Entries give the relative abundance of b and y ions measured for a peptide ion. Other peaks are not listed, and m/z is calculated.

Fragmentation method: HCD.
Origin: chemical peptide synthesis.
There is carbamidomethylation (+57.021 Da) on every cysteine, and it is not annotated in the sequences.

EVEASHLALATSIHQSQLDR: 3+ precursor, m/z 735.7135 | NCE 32
175.1190 = 51 "y1"
229.1183 = 37 "b2"
290.1459 = 7 "y2"
358.1609 = 21 "b3"
403.2299 = 10 "y3"
429.1980 = 7 "b4"
442.2227 = 84 "y7^2+"
475.7507 = 3 "b9^2+"
498.7647 = 10 "y8^2+"
511.2693 = 5 "b10^2+"
516.2300 = 4 "b5"
531.2885 = 10 "y4"
542.2807 = 10 "y9^2+"
592.8046 = 18 "y10^2+"
618.3206 = 74 "y5"
628.3231 = 23 "y11^2+"
653.2889 = 15 "b6"
684.8651 = 26 "y12^2+"
720.3837 = 58 "y13^2+"
730.3806 = 97 "b14^2+"
746.3792 = 96 "y6"
766.3730 = 25 "b7"
776.9257 = 44 "y14^2+"
794.4099 = 12 "b15^2+"
837.4101 = 21 "b8"
837.9259 = 5 "b16^2+"
845.4552 = 37 "y15^2+"
883.4380 = 100 "y7"
888.9712 = 32 "y16^2+"
924.4897 = 23 "y17^2+"
950.4942 = 15 "b9"
989.0110 = 38 "y18^2+"
996.5221 = 16 "y8"
1016.0107 = 5 "b19^2+"
1021.5313 = 12 "b10"
1083.5542 = 23 "y9"
1122.5790 = 5 "b11"
1184.6018 = 26 "y10"
1209.6110 = 4 "b12"
1255.6389 = 25 "y11"
1322.6951 = 3 "b13"
1368.7230 = 14 "y12"
1439.7601 = 22 "y13"
1552.8442 = 4 "y14"

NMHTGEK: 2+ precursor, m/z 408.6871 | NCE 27
147.1128 = 37 "y1"
246.0907 = 9 "b2"
286.1454 = 43 "y5^2+"
333.1768 = 15 "y3"
351.6656 = 33 "y6^2+"
383.1496 = 14 "b3"
434.2245 = 48 "y4"
484.1973 = 3 "b4"
541.2188 = 3 "b5"
571.2834 = 100 "y5"
670.2614 = 16 "b6"

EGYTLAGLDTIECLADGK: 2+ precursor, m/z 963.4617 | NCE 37
147.1128 = 15 "y1"
187.0713 = 43 "b2"
204.1343 = 78 "y2"
319.1612 = 69 "y3"
350.1347 = 32 "b3"
390.1983 = 100 "y4"
451.1823 = 21 "b4"
503.2824 = 54 "y5"
564.2664 = 4 "b5"
663.3130 = 97 "y6"
792.3557 = 69 "y7"
905.4397 = 18 "y8"
1006.4874 = 29 "y9"
1121.5143 = 31 "y10"
1234.5984 = 11 "y11"
1291.6199 = 40 "y12"
1362.6570 = 36 "y13"
1475.7410 = 8 "y14"

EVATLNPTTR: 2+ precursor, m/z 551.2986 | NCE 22
175.1190 = 2 "y1"
229.1183 = 33 "b2"
276.1666 = 1 "y2"
294.6586 = 1 "y5^2+"
300.1554 = 11 "b3"
351.2007 = 3 "y6^2+"
377.2143 = 2 "y3"
401.2031 = 10 "b4"
401.7245 = 10 "y7^2+"
437.2431 = 20 "y8^2+"
474.2671 = 87 "y4"
486.7773 = 3 "y9^2+"
514.2871 = 7 "b5"
588.3100 = 100 "y5"
628.3301 = 5 "b6"
701.3940 = 50 "y6"
802.4418 = 42 "y7"
873.4789 = 87 "y8"

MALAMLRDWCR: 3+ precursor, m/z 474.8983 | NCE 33
175.1190 = 17 "y1"
203.0849 = 19 "b2"
316.1689 = 6 "b3"
387.2061 = 2 "b4"
396.6821 = 2 "y5^2+"
453.2242 = 3 "y6^2+"
518.7444 = 9 "y7^2+"
521.2289 = 17 "y3"
554.2629 = 45 "y8^2+"
610.8050 = 87 "y9^2+"
636.2559 = 6 "y4"
646.3235 = 100 "y10^2+"

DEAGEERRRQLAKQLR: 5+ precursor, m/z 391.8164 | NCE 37
175.1190 = 100 "y1"
245.0768 = 22 "b2"
288.2030 = 76 "y2"
308.2005 = 3 "y5^2+"
316.1139 = 3 "b3"
390.2510 = 2 "y9^3+"
416.2616 = 69 "y3"
442.2847 = 8 "y10^3+"
485.2989 = 8 "y11^3+"
506.8224 = 8 "y8^2+"
528.3131 = 8 "y12^3+"
544.3566 = 29 "y4"
547.3203 = 24 "y13^3+"
570.9993 = 4 "y14^3+"
615.3937 = 18 "y5"
728.4777 = 9 "y6"
856.5363 = 4 "y7"

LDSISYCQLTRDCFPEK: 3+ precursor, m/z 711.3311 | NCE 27
147.1128 = 5 "y1"
229.1183 = 20 "b2"
316.1503 = 13 "b3"
373.2082 = 14 "y3"
520.2766 = 1 "y4"
526.7451 = 1 "y8^2+"
583.2872 = 1 "y9^2+"
647.3165 = 2 "y10^2+"
680.3073 = 4 "y5"
727.3318 = 12 "y11^2+"
808.8634 = 22 "y12^2+"
852.3795 = 100 "y13^2+"
908.9214 = 15 "y14^2+"
951.4353 = 1 "y7"
952.4375 = 57 "y15^2+"
1009.9509 = 34 "y16^2+"
1052.4829 = 2 "y8"
1165.5670 = 1 "y9"
1453.6562 = 1 "y11"

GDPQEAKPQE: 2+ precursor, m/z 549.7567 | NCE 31
148.0604 = 3 "y1"
173.0557 = 1 "b2"
373.1718 = 11 "y3"
415.2061 = 1 "y7^2+"
463.7325 = 100 "y8^2+"
501.2667 = 3 "y4"
527.2096 = 2 "b5"
572.3038 = 7 "y5"
598.2467 = 2 "b6"
701.3464 = 13 "y6"
829.4050 = 4 "y7"
926.4578 = 2 "y8"

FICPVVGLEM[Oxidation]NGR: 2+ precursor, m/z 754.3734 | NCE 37
175.1190 = 18 "y1"
232.1404 = 8 "y2"
261.1598 = 66 "b2"
346.1833 = 16 "y3"
421.1904 = 37 "b3"
446.2213 = 3 "y8^2+"
493.2188 = 13 "y4"
544.2819 = 5 "y10^2+"
622.2614 = 16 "y5"
735.3454 = 11 "y6"
792.3669 = 100 "y7"
891.4353 = 63 "y8"
990.5037 = 18 "y9"
1087.5564 = 61 "y10"
1247.5872 = 8 "y11"

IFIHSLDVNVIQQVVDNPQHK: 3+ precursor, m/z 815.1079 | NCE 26
147.1128 = 10 "y1"
261.1598 = 30 "b2"
284.1717 = 17 "y2"
312.1666 = 7 "y5^2+"
419.2143 = 10 "y7^2+"
463.2607 = 3 "b8^2+"
468.7485 = 10 "y8^2+"
509.2831 = 33 "y4"
511.3027 = 17 "b4"
520.2822 = 57 "b9^2+"
532.7778 = 7 "y9^2+"
569.8164 = 57 "b10^2+"
596.8071 = 17 "y10^2+"
598.3348 = 10 "b5"
623.3260 = 37 "y5"
626.3585 = 17 "b11^2+"
653.3491 = 17 "y11^2+"
690.3877 = 17 "b12^2+"
702.8834 = 3 "y12^2+"
711.4188 = 3 "b6"
738.3529 = 47 "y6"
754.4170 = 37 "b13^2+"
759.9048 = 3 "y13^2+"
803.9512 = 20 "b14^2+"
809.4390 = 40 "y14^2+"
826.4457 = 13 "b7"
837.4213 = 100 "y7"
866.9525 = 7 "y15^2+"
910.9989 = 3 "b16^2+"
923.4945 = 13 "y16^2+"
925.5142 = 20 "b8"
936.4897 = 53 "y8"
967.0105 = 43 "y17^2+"
968.0204 = 20 "b17^2+"
1035.5399 = 40 "y18^2+"
1039.5571 = 70 "b9"
1064.5483 = 43 "y9"
1092.0820 = 13 "y19^2+"
1138.6255 = 87 "b10"
1149.1055 = 7 "b20^2+"
1192.6069 = 50 "y10"
1251.7096 = 43 "b11"
1305.6909 = 13 "y11"
1379.7682 = 13 "b12"
1507.8268 = 3 "b13"

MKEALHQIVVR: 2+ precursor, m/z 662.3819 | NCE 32
175.1190 = 28 "y1"
260.1427 = 21 "b2"
274.1874 = 9 "y2"
373.2558 = 13 "y3"
376.2323 = 11 "y6^2+"
389.1853 = 25 "b3"
432.7743 = 4 "y7^2+"
460.2224 = 11 "b4"
468.2929 = 13 "y8^2+"
486.3398 = 13 "y4"
525.7919 = 2 "b9^2+"
532.8142 = 33 "y9^2+"
573.3065 = 14 "b5"
575.3260 = 1 "b10^2+"
596.8617 = 36 "y10^2+"
614.3984 = 46 "y5"
710.3654 = 14 "b6"
751.4573 = 100 "y6"
838.4240 = 6 "b7"
864.5414 = 39 "y7"
935.5785 = 52 "y8"
951.5081 = 7 "b8"
1050.5764 = 5 "b9"
1064.6211 = 70 "y9"
1149.6449 = 6 "b10"
1192.7161 = 6 "y10"

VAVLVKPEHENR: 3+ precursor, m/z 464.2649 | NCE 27
171.1128 = 44 "b2"
175.1190 = 2 "y1"
270.1812 = 13 "b3"
278.1353 = 2 "y4^2+"
289.1619 = 6 "y2"
383.2653 = 4 "b4"
391.1830 = 13 "y6^2+"
418.2045 = 3 "y3"
455.2305 = 30 "y7^2+"
504.7647 = 35 "y8^2+"
555.2634 = 4 "y4"
561.3067 = 68 "y9^2+"
610.8409 = 100 "y10^2+"
646.3595 = 58 "y11^2+"
684.3060 = 2 "y5"
781.3588 = 56 "y6"
909.4537 = 7 "y7"
1008.5221 = 3 "y8"